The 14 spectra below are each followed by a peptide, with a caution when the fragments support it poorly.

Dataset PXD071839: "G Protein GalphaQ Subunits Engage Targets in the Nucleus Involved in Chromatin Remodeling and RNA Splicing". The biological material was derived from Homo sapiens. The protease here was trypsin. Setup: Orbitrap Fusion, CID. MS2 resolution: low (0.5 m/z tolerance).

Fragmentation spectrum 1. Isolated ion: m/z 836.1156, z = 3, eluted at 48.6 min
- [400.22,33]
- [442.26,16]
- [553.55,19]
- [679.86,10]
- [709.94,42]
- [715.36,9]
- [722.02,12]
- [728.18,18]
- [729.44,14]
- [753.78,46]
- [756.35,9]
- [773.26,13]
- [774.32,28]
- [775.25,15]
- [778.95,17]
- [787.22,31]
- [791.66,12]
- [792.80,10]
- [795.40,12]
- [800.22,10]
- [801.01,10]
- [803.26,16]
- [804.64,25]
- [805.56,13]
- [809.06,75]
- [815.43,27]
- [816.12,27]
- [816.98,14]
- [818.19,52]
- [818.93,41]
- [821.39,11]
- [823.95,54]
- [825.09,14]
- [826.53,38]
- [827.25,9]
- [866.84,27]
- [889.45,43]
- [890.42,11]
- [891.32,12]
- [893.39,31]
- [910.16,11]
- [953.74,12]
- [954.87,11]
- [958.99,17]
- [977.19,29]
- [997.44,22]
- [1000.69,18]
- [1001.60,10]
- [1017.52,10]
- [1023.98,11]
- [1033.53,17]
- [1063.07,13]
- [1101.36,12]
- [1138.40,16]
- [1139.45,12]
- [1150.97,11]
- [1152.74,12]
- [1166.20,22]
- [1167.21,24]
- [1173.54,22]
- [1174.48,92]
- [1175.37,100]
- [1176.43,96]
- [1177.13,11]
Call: [TMTpro]-HASSSPESPK[TMTpro]PAPAPGSHR selected as M+1 (99%)
Modifications: a TMTpro tag on the N-terminus and a TMTpro tag on K10; Calculated mass: 2504.3381 Da; Residues whose order the peaks leave open: A2-S3, P9-K10, P11-A12, P13-A14, P15-H18
Peak annotations: 889.45 (y9), 709.94 (y11++), 753.78 (y12++), 818.19 (y13++), 866.84 (y14++), 910.16 (y15++), 953.74 (y16++), 442.26 (b1), 774.32 (b5), 809.06 (b10++), 893.39 (b12++), 977.19 (b14++), 1166.20 (b18++), 756.35 (b5-H2O), 775.25 (b5 iso1), 890.42 (y9 iso1)

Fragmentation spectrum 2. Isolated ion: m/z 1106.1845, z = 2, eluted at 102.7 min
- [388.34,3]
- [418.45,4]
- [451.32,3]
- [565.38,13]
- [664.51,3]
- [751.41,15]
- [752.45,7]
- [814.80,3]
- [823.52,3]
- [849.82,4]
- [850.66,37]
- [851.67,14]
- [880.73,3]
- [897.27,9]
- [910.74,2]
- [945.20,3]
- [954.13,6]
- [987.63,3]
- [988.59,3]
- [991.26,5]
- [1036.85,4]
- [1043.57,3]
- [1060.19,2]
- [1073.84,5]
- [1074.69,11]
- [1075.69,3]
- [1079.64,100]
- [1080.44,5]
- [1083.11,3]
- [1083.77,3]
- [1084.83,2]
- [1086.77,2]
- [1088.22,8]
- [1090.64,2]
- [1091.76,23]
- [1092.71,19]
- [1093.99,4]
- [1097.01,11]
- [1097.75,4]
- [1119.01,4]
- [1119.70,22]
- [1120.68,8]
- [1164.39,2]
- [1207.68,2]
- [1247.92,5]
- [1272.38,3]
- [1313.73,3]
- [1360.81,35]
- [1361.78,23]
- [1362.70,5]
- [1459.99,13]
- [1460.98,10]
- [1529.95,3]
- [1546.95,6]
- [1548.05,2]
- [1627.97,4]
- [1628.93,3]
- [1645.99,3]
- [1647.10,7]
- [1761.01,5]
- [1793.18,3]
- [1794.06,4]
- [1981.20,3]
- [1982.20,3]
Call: [TMTpro]-LK[TMTpro]PGDQLVSVN[Deamidated]K[TMTpro] (90%)
Modifications: a TMTpro tag on the N-terminus, a TMTpro tag on K2, deamidation on N11 and a TMTpro tag on K12; Calculated mass: 2210.3456 Da; Mass error: +4.0 ppm; Residues whose order the peaks leave open: P3-G4
Peak annotations: 451.32 (y1), 752.45 (y4), 1092.71 (y7), 1207.68 (y8), 1361.78 (y10), 1794.06 (y11), 418.45 (b1), 850.66 (b2), 1119.70 (b5), 1247.92 (b6), 1360.81 (b7), 1459.99 (b8), 1546.95 (b9), 1645.99 (b10), 823.52 (b10++), 1761.01 (b11), 1074.69 (y7-H2O), 987.63 (b4-NH3), 1529.95 (b9-NH3), 1627.97 (b10-H2O), 1091.76 (a5), 1097.01 (precursor-H2O++), 1120.68 (b5 iso1), 1362.70 (y10 iso1), 1460.98 (b8 iso1), 1548.05 (b9 iso1)

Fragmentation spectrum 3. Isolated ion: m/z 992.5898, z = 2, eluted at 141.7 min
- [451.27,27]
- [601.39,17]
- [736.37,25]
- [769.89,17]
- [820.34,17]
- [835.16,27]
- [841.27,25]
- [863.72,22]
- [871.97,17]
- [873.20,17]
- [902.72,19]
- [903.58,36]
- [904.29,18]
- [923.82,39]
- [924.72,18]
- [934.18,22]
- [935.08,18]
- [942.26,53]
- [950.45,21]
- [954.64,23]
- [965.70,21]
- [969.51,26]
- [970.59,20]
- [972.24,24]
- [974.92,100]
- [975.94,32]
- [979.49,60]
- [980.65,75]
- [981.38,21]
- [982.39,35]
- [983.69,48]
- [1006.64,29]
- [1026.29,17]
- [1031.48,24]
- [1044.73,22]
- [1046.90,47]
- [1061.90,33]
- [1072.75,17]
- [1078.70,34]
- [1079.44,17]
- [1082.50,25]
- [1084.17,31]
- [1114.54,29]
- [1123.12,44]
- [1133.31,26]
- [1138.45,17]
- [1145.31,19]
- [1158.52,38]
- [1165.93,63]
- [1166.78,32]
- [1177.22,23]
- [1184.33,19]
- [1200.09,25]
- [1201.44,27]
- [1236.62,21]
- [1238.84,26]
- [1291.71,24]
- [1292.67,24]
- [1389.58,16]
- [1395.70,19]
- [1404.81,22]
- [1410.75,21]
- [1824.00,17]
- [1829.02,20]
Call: [TMTpro]-LLEFDQLQLQK[TMTpro] selected as M+1 (25%); alternatively [TMTpro]-LRAHTVRHEEK[TMTpro] (10%); alternatively other (65%)
More than one peptide fits the precursor and some of the fragments.
Peak annotations for the leading candidate: 451.27 (y1), 820.34 (y4), 1061.90 (y6), 1291.71 (b8), 1404.81 (b9), 1044.73 (y6-NH3), 1292.67 (b8 iso1)

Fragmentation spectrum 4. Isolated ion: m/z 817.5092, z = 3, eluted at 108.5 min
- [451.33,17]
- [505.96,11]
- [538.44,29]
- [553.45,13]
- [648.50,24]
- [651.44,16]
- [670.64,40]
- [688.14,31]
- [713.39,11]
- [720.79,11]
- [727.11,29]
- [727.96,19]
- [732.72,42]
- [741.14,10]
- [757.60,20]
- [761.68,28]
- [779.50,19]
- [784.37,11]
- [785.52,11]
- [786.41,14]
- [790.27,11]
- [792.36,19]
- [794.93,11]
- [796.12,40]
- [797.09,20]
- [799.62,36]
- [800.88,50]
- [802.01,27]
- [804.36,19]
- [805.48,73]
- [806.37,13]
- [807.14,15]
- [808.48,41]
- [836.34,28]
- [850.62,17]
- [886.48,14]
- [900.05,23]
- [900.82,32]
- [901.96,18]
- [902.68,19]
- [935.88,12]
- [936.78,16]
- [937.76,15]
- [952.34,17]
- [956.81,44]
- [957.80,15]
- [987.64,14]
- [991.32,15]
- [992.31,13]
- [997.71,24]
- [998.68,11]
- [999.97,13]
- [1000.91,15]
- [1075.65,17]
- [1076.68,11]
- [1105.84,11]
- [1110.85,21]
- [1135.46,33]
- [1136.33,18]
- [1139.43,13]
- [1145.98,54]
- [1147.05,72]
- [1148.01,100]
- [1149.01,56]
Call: [TMTpro]-SLK[TMTpro]PAPHLFAQLSK[TMTpro] selected as M+1 (99%)
Modifications: a TMTpro tag on the N-terminus, a TMTpro tag on K3 and a TMTpro tag on K14; Calculated mass: 2448.5038 Da; Residues whose order the peaks leave open: S1-A5, P6-H7
Peak annotations: 451.33 (y1), 538.44 (y2), 651.44 (y3), 779.50 (y4), 850.62 (y5), 997.71 (y6), 1110.85 (y7), 1105.84 (b5), 553.45 (b5++), 670.64 (b7++), 727.11 (b8++), 800.88 (b9++), 836.34 (b10++), 900.05 (b11++), 956.81 (b12++), 998.68 (y6 iso1)

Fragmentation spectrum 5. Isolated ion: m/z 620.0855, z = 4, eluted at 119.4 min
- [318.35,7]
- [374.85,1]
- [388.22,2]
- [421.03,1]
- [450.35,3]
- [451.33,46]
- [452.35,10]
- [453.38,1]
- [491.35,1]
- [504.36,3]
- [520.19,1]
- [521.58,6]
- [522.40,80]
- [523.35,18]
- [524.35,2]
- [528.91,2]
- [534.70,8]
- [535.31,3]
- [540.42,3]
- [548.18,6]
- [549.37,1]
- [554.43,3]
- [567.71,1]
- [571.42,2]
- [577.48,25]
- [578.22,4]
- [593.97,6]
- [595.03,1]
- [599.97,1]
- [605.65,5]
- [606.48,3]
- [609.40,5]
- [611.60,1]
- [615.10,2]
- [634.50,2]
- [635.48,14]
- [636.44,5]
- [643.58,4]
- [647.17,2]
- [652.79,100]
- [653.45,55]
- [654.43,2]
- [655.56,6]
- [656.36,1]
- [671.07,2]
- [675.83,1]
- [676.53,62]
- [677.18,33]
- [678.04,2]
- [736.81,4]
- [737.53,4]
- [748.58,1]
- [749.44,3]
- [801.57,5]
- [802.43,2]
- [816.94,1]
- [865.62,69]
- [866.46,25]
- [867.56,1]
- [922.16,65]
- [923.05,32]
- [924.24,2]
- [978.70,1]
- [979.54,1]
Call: [TMTpro]-TLN[Deamidated]DM[Oxidation]RQEYEQLIAK[TMTpro] (80%); alternatively [TMTpro]-TLNDM[Oxidation]RQ[Deamidated]EYEQLIAK[TMTpro] (5%); alternatively other (15%)
The fragments leave the site open.
Peak annotations for the leading candidate: 451.33 (y1), 522.40 (y2), 635.48 (y3), 634.50 (b3), 749.44 (b4), 655.56 (b8++), 736.81 (b9++), 801.57 (b10++), 922.16 (b12++), 504.36 (y2-H2O), 452.35 (y1 iso1), 523.35 (y2 iso1), 636.44 (y3 iso1)

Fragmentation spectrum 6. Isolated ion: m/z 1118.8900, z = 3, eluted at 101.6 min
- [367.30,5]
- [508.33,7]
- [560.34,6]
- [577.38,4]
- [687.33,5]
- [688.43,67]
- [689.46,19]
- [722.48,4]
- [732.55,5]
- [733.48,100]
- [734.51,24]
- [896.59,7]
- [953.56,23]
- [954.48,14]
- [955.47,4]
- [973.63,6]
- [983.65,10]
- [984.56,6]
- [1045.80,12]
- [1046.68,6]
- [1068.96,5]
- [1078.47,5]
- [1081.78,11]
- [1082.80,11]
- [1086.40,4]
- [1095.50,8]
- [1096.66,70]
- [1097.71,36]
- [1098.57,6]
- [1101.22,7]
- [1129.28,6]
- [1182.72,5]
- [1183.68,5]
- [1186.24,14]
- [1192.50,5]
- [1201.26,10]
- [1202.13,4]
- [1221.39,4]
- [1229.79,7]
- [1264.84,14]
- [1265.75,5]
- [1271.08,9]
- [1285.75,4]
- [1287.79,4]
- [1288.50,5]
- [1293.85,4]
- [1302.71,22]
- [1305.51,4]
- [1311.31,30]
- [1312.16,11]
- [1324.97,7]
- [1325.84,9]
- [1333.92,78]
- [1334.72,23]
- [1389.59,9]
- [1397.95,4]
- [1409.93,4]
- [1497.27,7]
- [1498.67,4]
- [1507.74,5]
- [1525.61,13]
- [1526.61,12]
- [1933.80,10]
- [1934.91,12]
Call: [TMTpro]-GPTQPPTLPAGSGSNDETC[Carbamidomethyl]TGAGYPQGK[TMTpro] selected as M+1 (85%); alternatively other (15%)
Modifications: a TMTpro tag on the N-terminus, carbamidomethylation on C19 and a TMTpro tag on K28; Calculated mass: 3352.6491 Da; Residues whose order the peaks leave open: G1-T3, P5-T7, P9-A10, G11-S12, G13-E17, T18-C19, G21-A22, P25-Q26, G27-K28
Peak annotations: 508.33 (y2), 733.48 (y4), 367.30 (y4++), 896.59 (y5), 953.56 (y6), 1081.78 (y8), 1182.72 (y9), 722.48 (y11++), 973.63 (y16++), 1045.80 (y18++), 1186.24 (y21++), 1333.92 (y24++), 1397.95 (y25++), 560.34 (b3), 688.43 (b4), 983.65 (b7), 1096.66 (b8), 1264.84 (b10), 1201.26 (b22++), 1229.79 (b23++), 1311.31 (b24++), 1293.85 (a11), 689.46 (b4 iso1), 734.51 (y4 iso1), 954.48 (y6 iso1), 984.56 (b7 iso1), 1097.71 (b8 iso1), 1265.75 (b10 iso1)

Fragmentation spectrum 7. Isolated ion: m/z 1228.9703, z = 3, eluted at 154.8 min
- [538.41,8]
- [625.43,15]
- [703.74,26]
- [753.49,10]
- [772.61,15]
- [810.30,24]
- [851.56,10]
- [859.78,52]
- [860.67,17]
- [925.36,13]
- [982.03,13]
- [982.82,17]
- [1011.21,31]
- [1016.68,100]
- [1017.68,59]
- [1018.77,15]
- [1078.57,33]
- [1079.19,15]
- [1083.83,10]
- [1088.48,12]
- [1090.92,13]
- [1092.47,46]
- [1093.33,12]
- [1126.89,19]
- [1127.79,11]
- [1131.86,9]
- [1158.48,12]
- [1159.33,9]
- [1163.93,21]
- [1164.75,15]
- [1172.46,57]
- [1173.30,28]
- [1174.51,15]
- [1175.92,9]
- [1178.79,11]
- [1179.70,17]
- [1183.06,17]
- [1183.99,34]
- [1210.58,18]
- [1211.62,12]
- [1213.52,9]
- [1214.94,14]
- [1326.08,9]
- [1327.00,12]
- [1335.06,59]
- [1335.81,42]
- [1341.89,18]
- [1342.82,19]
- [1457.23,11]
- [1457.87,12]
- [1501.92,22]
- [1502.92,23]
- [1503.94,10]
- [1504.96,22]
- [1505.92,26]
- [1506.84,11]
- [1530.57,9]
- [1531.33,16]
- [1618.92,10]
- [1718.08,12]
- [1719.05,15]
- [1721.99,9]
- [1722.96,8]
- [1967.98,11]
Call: [TMTpro]-VFHYVLDNLVNVMN[Deamidated]GYC[Carbamidomethyl]LPDPFFSSK[TMTpro] (50%); alternatively [TMTpro]-VFHYVLDN[Deamidated]LVNVMNGYC[Carbamidomethyl]LPDPFFSSK[TMTpro] (25%); alternatively other (25%)
The fragments leave the site open.
Peak annotations for the leading candidate: 538.41 (y2), 625.43 (y3), 772.61 (y4), 1016.68 (y6), 1341.89 (y9), 1501.92 (y10), 1721.99 (y12), 1967.98 (y14), 851.56 (b4), 1178.79 (b7), 703.74 (b9++), 1504.96 (b10), 1618.92 (b11), 810.30 (b11++), 1718.08 (b12), 859.78 (b12++), 925.36 (b13++), 982.82 (b14++), 1011.21 (b15++), 1092.47 (b16++), 1172.46 (b17++), 1335.06 (b20++), 1457.23 (b22++), 1083.83 (b16-H2O++), 1131.86 (y7 or y17-H2O++), 1017.68 (y6 iso1), 1342.82 (y9 iso1), 1502.92 (y10 iso1), 1505.92 (b10 iso1), 1719.05 (b12 iso1), 1722.96 (y12 iso1)

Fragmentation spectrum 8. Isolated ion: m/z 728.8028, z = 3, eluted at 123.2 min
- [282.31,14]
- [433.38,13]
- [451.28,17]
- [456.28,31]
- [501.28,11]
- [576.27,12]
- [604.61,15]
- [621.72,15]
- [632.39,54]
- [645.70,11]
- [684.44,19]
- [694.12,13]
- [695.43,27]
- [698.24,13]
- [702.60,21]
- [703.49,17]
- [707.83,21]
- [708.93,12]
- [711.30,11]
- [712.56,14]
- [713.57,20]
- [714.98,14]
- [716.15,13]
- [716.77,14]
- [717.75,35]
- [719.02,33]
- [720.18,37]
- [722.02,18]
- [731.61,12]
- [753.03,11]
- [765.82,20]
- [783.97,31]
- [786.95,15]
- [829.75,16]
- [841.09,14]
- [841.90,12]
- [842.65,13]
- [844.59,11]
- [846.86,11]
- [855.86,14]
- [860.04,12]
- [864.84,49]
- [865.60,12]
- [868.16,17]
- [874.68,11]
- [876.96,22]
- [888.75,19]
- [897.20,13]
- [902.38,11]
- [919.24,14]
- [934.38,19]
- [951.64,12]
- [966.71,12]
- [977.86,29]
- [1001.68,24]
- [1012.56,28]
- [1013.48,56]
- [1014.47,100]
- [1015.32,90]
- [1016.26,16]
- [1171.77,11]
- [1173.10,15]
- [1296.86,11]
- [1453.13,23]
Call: [TMTpro]-QAQVPLAAVIK[TMTpro]PLAR selected as M+1 (85%); alternatively other (15%)
Modifications: a TMTpro tag on the N-terminus and a TMTpro tag on K11; Calculated mass: 2182.3811 Da; Residues whose order the peaks leave open: A2-Q3, V4-A7, A8-V9, P12-R15
Peak annotations: 456.28 (y4), 888.75 (y5), 1001.68 (y6), 1171.77 (y8), 433.38 (b1), 632.39 (b3), 1012.56 (b7), 864.84 (b11++)

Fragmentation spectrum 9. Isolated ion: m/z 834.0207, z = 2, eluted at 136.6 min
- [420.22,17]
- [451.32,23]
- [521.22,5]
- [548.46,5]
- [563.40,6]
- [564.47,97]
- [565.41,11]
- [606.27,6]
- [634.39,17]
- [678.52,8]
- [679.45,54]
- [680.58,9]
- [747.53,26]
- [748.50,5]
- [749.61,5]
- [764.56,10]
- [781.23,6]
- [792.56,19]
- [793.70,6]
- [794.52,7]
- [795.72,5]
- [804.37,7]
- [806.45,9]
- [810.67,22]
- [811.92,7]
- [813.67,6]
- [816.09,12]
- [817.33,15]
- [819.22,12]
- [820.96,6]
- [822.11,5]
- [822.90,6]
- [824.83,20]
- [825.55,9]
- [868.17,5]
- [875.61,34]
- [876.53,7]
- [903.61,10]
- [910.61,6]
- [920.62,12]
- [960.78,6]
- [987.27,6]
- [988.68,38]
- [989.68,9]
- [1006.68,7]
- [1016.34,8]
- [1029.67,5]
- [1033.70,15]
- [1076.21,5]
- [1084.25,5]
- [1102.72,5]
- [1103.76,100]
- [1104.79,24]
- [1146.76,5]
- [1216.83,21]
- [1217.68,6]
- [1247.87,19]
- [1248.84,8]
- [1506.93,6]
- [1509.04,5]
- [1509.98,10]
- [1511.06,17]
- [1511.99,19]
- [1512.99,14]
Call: [TMTpro]-DTILQLN[Deamidated]LK[TMTpro] (99%)
Modifications: a TMTpro tag on the N-terminus, deamidation on N7 and a TMTpro tag on K9; Calculated mass: 1666.0162 Da; Mass error: +6.4 ppm; Residues whose order the peaks leave open: none
Peak annotations: 451.32 (y1), 564.47 (y2), 679.45 (y3), 792.56 (y4), 920.62 (y5), 1033.70 (y6), 1146.76 (y7), 1247.87 (y8), 420.22 (b1), 521.22 (b2), 634.39 (b3), 747.53 (b4), 875.61 (b5), 988.68 (b6), 1103.76 (b7), 1216.83 (b8), 903.61 (y5-NH3), 565.41 (y2 iso1), 680.58 (y3 iso1), 748.50 (b4 iso1), 793.70 (y4 iso1), 876.53 (b5 iso1), 989.68 (b6 iso1), 1104.79 (b7 iso1), 1217.68 (b8 iso1), 1248.84 (y8 iso1)

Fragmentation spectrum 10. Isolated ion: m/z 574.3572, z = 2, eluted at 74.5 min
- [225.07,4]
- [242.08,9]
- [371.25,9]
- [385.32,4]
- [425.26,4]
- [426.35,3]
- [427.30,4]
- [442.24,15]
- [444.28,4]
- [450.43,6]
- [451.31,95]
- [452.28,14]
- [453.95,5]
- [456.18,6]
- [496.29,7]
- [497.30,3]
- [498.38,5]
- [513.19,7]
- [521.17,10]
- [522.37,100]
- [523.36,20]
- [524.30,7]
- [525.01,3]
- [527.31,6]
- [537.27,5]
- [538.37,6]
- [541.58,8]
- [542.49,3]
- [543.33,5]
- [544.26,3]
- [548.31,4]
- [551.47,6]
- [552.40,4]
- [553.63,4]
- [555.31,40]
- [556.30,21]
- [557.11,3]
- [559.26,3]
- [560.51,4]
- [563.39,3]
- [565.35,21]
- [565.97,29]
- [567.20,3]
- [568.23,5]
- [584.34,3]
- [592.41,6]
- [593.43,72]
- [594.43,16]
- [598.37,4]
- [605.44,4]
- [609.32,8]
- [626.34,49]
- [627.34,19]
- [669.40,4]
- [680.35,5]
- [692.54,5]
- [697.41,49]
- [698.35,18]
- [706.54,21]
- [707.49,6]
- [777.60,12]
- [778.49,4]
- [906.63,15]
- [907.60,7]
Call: LQEALAAK[TMTpro] (99%)
Modifications: a TMTpro tag on K8; Calculated mass: 1146.6933 Da; Mass error: +5.7 ppm; Residues whose order the peaks leave open: L1-Q2
Peak annotations: 451.31 (y1), 522.37 (y2), 593.43 (y3), 706.54 (y4), 777.60 (y5), 906.63 (y6), 242.08 (b2), 371.25 (b3), 442.24 (b4), 555.31 (b5), 626.34 (b6), 697.41 (b7), 225.07 (b2-NH3), 425.26 (b4-NH3), 537.27 (b5-H2O), 538.37 (b5-NH3), 609.32 (b6-NH3), 680.35 (b7-NH3), 527.31 (a5), 598.37 (a6), 669.40 (a7), 565.35 (precursor-H2O++), 452.28 (y1 iso1), 523.36 (y2 iso1), 594.43 (y3 iso1), 627.34 (b6 iso1), 698.35 (b7 iso1), 707.49 (y4 iso1), 778.49 (y5 iso1), 907.60 (y6 iso1)

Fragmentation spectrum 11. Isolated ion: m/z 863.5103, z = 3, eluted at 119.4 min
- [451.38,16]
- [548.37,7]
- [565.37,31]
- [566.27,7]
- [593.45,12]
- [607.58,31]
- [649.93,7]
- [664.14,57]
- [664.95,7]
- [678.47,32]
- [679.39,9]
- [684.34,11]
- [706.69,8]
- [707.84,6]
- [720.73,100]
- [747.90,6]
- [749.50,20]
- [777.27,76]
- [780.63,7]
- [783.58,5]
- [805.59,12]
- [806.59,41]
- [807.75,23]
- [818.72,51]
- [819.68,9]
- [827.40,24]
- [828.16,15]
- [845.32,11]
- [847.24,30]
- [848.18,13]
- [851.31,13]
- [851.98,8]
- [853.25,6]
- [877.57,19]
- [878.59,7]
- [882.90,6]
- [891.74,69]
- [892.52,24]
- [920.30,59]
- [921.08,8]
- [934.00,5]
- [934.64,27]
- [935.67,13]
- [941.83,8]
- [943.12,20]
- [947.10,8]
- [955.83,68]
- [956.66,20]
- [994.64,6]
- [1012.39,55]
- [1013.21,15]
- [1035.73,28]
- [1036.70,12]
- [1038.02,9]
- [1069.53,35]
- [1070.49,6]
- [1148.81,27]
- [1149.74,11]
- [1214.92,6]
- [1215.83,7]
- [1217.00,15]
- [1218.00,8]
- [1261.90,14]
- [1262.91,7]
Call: [TMTpro]-TIQVENSHLILTGAGALNK[TMTpro] selected as M+1 (30%); alternatively [TMTpro]-TIQVEN[Deamidated]SHLILTGAGALNK[TMTpro] (30%); alternatively [TMTpro]-TIQ[Deamidated]VENSHLILTGAGALNK[TMTpro] (25%); alternatively other (15%)
Peak annotations for the leading candidate: 451.38 (y1), 565.37 (y2), 678.47 (y3), 749.50 (y4), 806.59 (y5), 877.57 (y6), 934.64 (y7), 1035.73 (y8), 1148.81 (y9), 1261.90 (y10), 607.58 (b8++), 664.14 (b9++), 720.73 (b10++), 777.27 (b11++), 827.40 (b12++), 891.74 (b14++), 920.30 (b15++), 955.83 (b16++), 1012.39 (b17++), 1069.53 (b18++), 548.37 (y2-NH3), 818.72 (b12-H2O++), 847.24 (b13-H2O++), 566.27 (y2 iso1), 679.39 (y3 iso1), 807.75 (y5 iso1), 878.59 (y6 iso1), 935.67 (y7 iso1), 1036.70 (y8 iso1), 1149.74 (y9 iso1), 1262.91 (y10 iso1)

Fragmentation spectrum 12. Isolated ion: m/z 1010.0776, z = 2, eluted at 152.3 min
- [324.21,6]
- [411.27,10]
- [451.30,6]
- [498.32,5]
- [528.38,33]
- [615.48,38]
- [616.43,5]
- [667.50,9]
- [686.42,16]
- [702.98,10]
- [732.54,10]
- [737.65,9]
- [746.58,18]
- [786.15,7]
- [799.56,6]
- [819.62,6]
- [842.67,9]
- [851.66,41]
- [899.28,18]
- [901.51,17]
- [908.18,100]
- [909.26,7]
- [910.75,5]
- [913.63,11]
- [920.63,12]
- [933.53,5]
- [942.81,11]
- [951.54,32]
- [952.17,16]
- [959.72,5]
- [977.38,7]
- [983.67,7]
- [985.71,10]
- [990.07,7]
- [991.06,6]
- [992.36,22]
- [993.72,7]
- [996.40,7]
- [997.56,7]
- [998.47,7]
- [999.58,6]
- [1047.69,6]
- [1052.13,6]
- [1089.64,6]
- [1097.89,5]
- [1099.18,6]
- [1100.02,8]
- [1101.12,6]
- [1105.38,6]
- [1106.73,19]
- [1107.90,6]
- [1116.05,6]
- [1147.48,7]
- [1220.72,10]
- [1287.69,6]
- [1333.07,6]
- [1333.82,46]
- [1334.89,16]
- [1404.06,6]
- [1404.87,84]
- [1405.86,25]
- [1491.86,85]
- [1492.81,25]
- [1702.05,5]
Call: [TMTpro]-LNVTSTWNLASPLLSV (99%)
Modifications: a TMTpro tag on the N-terminus; Calculated mass: 2018.1373 Da; Mass error: +1.7 ppm; Residues whose order the peaks leave open: L1-T4, P12-L13, L14-V16
Peak annotations: 528.38 (y5), 615.48 (y6), 686.42 (y7), 799.56 (y8), 913.63 (y9), 1287.69 (y12), 732.54 (b4), 819.62 (b5), 920.63 (b6), 1106.73 (b7), 1220.72 (b8), 1333.82 (b9), 1404.87 (b10), 1491.86 (b11), 1702.05 (b13), 1089.64 (b7-NH3), 616.43 (y6 iso1), 1107.90 (b7 iso1), 1334.89 (b9 iso1), 1405.86 (b10 iso1), 1492.81 (b11 iso1)

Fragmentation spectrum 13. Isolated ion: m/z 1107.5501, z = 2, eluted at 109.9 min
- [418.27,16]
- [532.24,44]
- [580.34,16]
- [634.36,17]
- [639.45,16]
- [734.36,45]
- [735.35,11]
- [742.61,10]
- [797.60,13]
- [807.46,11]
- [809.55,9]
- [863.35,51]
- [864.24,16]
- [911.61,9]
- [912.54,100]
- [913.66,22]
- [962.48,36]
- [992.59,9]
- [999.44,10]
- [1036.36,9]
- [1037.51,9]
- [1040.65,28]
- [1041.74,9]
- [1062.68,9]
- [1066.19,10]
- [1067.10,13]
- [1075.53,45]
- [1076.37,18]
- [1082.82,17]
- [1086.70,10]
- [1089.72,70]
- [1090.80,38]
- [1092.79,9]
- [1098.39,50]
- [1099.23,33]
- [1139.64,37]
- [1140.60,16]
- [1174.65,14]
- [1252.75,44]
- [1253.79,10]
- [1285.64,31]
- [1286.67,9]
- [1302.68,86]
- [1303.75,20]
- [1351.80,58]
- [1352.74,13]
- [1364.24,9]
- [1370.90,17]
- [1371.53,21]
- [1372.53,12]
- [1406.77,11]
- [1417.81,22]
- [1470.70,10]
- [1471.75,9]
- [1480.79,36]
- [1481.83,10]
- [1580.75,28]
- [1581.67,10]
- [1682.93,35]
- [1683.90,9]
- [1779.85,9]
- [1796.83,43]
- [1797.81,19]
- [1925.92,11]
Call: [TMTpro]-LSEYDQVLVESDNENR (99%)
Modifications: a TMTpro tag on the N-terminus; Calculated mass: 2213.0773 Da; Mass error: +3.8 ppm; Residues whose order the peaks leave open: S2-E3, S11-D12, N13-E14, N15-R16
Peak annotations: 532.24 (y4), 734.36 (y6), 863.35 (y7), 962.48 (y8), 1075.53 (y9), 1174.65 (y10), 1302.68 (y11), 1417.81 (y12), 1580.75 (y13), 1796.83 (y15), 634.36 (b3), 797.60 (b4), 912.54 (b5), 1040.65 (b6), 1139.64 (b7), 1252.75 (b8), 1351.80 (b9), 1480.79 (b10), 1682.93 (b12), 1925.92 (b14), 1285.64 (y11-NH3), 418.27 (y3 or b1), 1779.85 (y15-NH3 or b13-NH3), 1098.39 (precursor-H2O++), 735.35 (y6 iso1), 864.24 (y7 iso1), 913.66 (b5 iso1), 1041.74 (b6 iso1), 1076.37 (y9 iso1), 1140.60 (b7 iso1), 1253.79 (b8 iso1), 1286.67 (y11-NH3 iso1), 1303.75 (y11 iso1), 1352.74 (b9 iso1), 1481.83 (b10 iso1), 1581.67 (y13 iso1), 1683.90 (b12 iso1), 1797.81 (y15 iso1)

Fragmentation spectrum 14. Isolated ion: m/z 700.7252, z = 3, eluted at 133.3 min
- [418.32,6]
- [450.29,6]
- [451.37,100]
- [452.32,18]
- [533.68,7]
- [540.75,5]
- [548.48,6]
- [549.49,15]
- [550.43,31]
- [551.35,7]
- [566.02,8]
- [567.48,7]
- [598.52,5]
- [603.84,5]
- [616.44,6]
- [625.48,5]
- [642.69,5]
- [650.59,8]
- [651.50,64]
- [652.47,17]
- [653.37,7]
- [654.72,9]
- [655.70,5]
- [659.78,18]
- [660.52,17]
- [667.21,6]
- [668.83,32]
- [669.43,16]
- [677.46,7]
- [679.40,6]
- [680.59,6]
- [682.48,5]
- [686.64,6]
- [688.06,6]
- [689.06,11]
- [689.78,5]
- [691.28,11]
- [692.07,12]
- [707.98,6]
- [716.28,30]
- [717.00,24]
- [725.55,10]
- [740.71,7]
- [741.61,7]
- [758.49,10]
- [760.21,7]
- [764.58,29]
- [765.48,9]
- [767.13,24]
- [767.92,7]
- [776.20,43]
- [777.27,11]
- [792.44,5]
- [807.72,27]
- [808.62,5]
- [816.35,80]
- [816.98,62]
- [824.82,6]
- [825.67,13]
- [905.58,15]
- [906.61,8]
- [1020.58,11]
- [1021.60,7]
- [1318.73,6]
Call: [TMTpro]-LMQDLDNN[Deamidated]SITVK[TMTpro] (65%); alternatively [TMTpro]-LMQDLDN[Deamidated]NSITVK[TMTpro] (30%)
The fragments leave the site open.
Peak annotations for the leading candidate: 451.37 (y1), 550.43 (y2), 651.50 (y3), 764.58 (y4), 598.52 (y8++), 418.32 (b1), 549.49 (b2), 677.46 (b3), 792.44 (b4), 905.58 (b5), 1020.58 (b6), 625.48 (b8++), 668.83 (b9++), 725.55 (b10++), 776.20 (b11++), 825.67 (b12++), 616.44 (b8-H2O++), 1318.73 (b9-H2O), 659.78 (b9-H2O++), 767.13 (b11-H2O++), 816.35 (b12-H2O++), 452.32 (y1 iso1), 551.35 (y2 iso1), 652.47 (y3 iso1), 765.48 (y4 iso1), 906.61 (b5 iso1), 1021.60 (b6 iso1)